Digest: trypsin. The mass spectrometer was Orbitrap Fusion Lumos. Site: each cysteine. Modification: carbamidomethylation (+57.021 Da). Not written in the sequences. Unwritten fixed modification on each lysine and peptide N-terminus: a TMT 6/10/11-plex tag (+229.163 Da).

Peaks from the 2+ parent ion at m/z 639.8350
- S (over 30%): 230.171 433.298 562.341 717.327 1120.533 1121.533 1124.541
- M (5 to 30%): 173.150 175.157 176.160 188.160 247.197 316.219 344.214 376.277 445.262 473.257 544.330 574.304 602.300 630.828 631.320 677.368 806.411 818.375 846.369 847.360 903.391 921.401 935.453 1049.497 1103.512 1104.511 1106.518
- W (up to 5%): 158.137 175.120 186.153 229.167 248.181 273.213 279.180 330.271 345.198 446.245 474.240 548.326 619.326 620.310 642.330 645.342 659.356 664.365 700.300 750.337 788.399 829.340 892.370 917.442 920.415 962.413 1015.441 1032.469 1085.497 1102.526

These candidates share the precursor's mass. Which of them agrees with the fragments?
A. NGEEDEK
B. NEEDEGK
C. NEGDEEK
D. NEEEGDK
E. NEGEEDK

The peptide is NEEDEGK (B). b and y ions with a match: 4 for A, 12 for B, 6 for C, 9 for D and 6 for E.

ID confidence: very high, 99%
Fragment ions:
230.171: tag ion
316.219: a(1)
344.214: b(1)
376.277: y(1)
433.298: y(2)
445.262: a(2)
473.257: b(2)
544.330: y(3)-H2O
562.341: y(3)
574.304: a(3)
602.300: b(3)
630.828: parent-H2O 2+
631.320: parent-NH3 2+
659.356: y(4)-H2O
677.368: y(4)
700.300: b(4)-NH3
717.327: b(4)
788.399: y(5)-H2O
806.411: y(5)
818.375: a(5)
829.340: b(5)-NH3
846.369: b(5)
903.391: b(6)
917.442: y(6)-H2O
935.453: y(6)